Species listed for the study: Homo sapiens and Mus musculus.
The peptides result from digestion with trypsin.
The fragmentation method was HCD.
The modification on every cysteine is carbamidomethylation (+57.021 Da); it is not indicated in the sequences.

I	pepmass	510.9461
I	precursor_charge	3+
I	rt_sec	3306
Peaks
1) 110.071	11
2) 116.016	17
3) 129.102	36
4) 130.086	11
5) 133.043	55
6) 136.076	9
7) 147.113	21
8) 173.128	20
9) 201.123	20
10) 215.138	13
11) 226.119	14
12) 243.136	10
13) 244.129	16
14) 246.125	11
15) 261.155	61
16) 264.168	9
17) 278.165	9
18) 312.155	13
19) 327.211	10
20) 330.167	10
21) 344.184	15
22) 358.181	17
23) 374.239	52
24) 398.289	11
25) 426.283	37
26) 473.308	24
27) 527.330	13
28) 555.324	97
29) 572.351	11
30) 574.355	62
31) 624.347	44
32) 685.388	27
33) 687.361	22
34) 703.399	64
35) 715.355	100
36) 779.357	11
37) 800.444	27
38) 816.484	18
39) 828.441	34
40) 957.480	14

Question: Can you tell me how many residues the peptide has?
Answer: Length: 13 residues.

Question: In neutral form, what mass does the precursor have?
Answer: Applying (m/z − 1.00728) × 3 yields 1529.816 Da.

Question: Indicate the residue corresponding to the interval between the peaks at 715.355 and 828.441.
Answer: The gap comes to 113.086. The residue that fits is leucine or isoleucine (L/I), residue mass 113.084.

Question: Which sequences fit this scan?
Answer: GRLVECLETVLNK (prob. 0.99)

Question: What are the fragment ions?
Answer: y1-18 (129.102); y1-17 (130.086); immonium C(cam) (133.043); y1 (147.113); internal TV-28 (173.128); internal TV (201.123); y2-17 (244.129); y2 (261.155); b5(2+) (278.165); internal ETV-18 (312.155); b3 (327.211); internal ETV (330.167); internal LET (344.184); b6(2+) (358.181); y3 (374.239); a4 (398.289); b4 (426.283); y4 (473.308); a5 (527.330); b5 (555.324); y5 (574.355); y6-18 (685.388); a6 (687.361); y6 (703.399); b6 (715.355); a7 (800.444); y7 (816.484); b7 (828.441); b8 (957.480)